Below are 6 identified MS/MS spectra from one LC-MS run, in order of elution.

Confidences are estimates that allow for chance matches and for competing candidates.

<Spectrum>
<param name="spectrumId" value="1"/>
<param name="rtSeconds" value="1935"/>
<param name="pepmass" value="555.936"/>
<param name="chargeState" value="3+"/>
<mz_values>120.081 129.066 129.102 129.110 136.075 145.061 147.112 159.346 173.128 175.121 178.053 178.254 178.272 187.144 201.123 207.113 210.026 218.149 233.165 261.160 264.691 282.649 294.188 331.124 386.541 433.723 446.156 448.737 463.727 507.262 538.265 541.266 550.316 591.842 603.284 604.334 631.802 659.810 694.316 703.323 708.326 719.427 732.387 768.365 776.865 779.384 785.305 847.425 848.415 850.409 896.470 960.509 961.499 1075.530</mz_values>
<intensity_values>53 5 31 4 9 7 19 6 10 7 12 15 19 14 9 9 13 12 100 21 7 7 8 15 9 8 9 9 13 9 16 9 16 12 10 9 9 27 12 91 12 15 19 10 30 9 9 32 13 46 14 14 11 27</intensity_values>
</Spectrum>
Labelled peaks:
- 147.11: y1
- 218.15: y2
- 604.33: y5
- 732.39: y6
- 847.43: y7
- 960.51: y8
- 1075.53: y9
- 538.27: y9++
- 659.81: y12++
- 703.32: y13++
- 776.87: y14++
- 261.16: b2
- 129.10: y1-H2O
- 201.12: y2-NH3
- 694.32: y13-H2O++
- 233.17: a2
- 145.06: internal SG
- 331.12: internal SGGE
- 120.08: Imm-F
Best candidate: IFSGGEDLDQEEKAK
Match probability: 0.99

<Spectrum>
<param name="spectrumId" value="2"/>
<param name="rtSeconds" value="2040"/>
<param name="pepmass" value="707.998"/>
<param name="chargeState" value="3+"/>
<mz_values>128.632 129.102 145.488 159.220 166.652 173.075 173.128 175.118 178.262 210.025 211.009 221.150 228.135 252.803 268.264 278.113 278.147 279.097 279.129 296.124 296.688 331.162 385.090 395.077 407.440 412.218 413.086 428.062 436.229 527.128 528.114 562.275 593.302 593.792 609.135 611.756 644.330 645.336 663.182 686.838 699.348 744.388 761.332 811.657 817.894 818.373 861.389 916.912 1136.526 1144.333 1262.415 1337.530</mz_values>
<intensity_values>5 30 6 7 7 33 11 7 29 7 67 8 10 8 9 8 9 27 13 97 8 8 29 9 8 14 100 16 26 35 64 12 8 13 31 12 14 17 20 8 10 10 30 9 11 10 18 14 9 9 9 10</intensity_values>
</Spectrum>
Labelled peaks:
- 175.12: y1
- 562.28: y4
- 611.76: y9++
- 1337.53: y10
- 761.33: y12++
- 861.39: y14++
- 916.91: y15-NH3++
Best candidate: SGKQSIAIDDC[Carbamidomethyl]TFHQC[Carbamidomethyl]VR
Match probability: 0.90

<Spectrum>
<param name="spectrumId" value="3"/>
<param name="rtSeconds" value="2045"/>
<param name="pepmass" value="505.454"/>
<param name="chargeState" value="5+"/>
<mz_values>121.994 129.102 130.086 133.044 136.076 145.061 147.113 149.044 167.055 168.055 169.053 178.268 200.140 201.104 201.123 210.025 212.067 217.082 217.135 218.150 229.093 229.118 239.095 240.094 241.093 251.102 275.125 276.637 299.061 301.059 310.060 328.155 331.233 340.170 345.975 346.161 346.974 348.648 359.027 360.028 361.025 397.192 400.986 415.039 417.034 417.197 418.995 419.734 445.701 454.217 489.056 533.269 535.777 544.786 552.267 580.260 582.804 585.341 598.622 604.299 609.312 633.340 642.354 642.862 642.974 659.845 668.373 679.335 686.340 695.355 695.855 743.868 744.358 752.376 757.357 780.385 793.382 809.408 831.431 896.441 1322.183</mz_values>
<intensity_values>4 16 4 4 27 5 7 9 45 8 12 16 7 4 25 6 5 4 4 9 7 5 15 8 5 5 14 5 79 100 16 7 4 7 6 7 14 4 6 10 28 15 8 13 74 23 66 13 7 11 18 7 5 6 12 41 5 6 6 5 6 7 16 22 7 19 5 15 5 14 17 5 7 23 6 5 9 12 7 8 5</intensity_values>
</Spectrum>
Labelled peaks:
- 147.11: y1
- 218.15: y2
- 331.23: y3
- 668.37: y6
- 831.43: y7
- 544.79: y9++
- 609.31: y10++
- 659.85: y11++
- 695.36: y12++
- 752.38: y13++
- 275.13: b2
- 346.16: b3
- 417.20: b4
- 580.26: b5
- 679.34: b6
- 340.17: b6++
- 793.38: b7
- 397.19: b7++
- 454.22: b8++
- 129.10: y1-H2O
- 130.09: y1-NH3
- 200.14: y2-H2O
- 201.12: y2-NH3
- 535.78: y9-H2O++
- 686.34: y12-H2O++
- 743.87: y13-NH3++
- 328.16: b3-H2O
- 445.70: b8-NH3++
- 552.27: a5
- 136.08: Imm-Y
- 695.86: y12++ iso1
Best candidate: HHAAYVNNLNATEEKYHEALAK
Match probability: 0.99

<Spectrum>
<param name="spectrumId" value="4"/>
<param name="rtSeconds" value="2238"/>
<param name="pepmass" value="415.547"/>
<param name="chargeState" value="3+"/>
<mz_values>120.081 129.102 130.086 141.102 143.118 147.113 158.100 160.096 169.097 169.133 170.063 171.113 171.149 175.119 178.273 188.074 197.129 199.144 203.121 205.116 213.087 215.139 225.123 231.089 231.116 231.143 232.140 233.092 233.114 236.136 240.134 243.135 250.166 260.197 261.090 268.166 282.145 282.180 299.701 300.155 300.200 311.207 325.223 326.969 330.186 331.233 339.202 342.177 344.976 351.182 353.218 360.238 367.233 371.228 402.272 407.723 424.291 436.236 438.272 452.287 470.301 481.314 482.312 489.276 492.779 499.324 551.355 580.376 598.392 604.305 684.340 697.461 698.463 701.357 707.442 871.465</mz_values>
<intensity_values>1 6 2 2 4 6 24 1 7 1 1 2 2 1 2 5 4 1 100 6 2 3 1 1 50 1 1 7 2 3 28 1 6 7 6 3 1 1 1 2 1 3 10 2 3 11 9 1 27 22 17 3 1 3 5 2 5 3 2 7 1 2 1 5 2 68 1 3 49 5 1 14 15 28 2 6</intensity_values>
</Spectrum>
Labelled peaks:
- 175.12: y1
- 232.14: y2
- 360.24: y3
- 489.28: y4
- 604.31: y5
- 701.36: y6
- 351.18: y6++
- 407.72: y7++
- 871.47: y8
- 436.24: y8++
- 492.78: y9++
- 261.09: b2
- 236.14: y4-H2O++
- 684.34: y6-NH3
- 342.18: y6-H2O++
- 233.09: a2
Best candidate: MEIGLPDEKGR
Match probability: 0.90
Further peaks fit a co-eluting peptide: MVVPAALK (2+), giving y1 147.11, b2 231.12, y2 260.20, b3 330.19, y3 331.23, y4 402.27, y5 499.32, y6 598.39, y7 697.46

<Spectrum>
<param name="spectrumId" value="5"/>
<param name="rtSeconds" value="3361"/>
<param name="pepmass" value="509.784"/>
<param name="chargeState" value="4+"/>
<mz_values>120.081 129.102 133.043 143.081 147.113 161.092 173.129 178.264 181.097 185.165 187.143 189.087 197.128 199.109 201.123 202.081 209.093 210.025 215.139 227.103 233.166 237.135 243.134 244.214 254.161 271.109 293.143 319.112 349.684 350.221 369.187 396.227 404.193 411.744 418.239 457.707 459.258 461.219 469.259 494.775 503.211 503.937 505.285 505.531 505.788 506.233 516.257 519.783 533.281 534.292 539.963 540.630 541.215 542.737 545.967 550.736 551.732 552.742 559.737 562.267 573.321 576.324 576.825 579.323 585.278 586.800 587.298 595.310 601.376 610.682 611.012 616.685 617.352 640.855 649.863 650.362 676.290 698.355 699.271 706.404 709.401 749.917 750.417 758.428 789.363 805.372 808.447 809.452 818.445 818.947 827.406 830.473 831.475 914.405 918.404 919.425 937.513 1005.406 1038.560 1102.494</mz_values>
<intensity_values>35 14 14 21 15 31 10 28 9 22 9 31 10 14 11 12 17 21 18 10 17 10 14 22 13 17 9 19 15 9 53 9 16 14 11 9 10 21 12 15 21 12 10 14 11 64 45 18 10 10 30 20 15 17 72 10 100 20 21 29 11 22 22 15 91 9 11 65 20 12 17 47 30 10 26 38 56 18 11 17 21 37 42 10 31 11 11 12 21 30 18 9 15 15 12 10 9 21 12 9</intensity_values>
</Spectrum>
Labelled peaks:
- 147.11: y1
- 418.24: y3
- 709.40: y5
- 237.14: y5+++
- 411.74: y6++
- 937.51: y7
- 469.26: y7++
- 1038.56: y8
- 519.78: y8++
- 576.32: y9++
- 649.86: y10++
- 706.40: y11++
- 749.92: y12++
- 818.45: y13++
- 545.97: y13+++
- 616.69: y15+++
- 650.36: y16+++
- 189.09: b2
- 129.10: y1-H2O
- 640.86: y10-H2O++
- 809.45: y13-H2O++
- 161.09: a2
- 505.29: parent-H2O++++
- 505.53: parent-NH3++++
- 350.22: internal LVH
- 120.08: Imm-F
- 576.83: y9++ iso1
- 750.42: y12++ iso1
- 818.95: y13++ iso1
Best candidate: STLVHSLFLTDLYKDRK
Match probability: 0.99

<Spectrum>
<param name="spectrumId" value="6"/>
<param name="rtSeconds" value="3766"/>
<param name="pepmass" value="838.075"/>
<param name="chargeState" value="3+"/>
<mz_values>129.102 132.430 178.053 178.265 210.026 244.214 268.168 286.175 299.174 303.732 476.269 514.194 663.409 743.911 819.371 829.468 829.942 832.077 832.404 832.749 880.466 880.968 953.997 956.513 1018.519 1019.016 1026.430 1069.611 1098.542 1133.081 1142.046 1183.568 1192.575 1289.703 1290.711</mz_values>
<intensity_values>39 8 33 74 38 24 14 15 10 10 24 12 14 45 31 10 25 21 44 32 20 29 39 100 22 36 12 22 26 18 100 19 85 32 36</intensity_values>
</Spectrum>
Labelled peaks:
- 476.27: y4
- 743.91: y13++
- 829.94: y15++
- 880.47: y16++
- 954.00: y17++
- 1018.52: y18++
- 1098.54: y19++
- 1142.05: y20++
- 1192.58: y21++
- 1026.43: b9
- 1183.57: y21-H2O++
- 299.17: b3-H2O
- 832.08: parent-H2O+++
- 832.40: parent-NH3+++
- 880.97: y16++ iso1
- 1019.02: y18++ iso1
Best candidate: KTSC[Carbamidomethyl]EFTGDILRTPVSEDMLGR
Match probability: 0.90

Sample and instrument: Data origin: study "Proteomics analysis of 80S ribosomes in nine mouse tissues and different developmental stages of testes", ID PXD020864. Sample origin: Mus musculus. The study profiles the protein composition of 80S monosomes purified from nine adult mouse tissues to look for tissue-specific ribosome heterogeneity. It also profiles testes at 1, 2, 3 and 4 weeks after birth to follow ribosome composition during testis development. Experimental condition: material: brain; time: adult; extract: 80S ribosome (monosome) proteins. For digestion, trypsin was used. These are HCD spectra acquired on Orbitrap Fusion Lumos.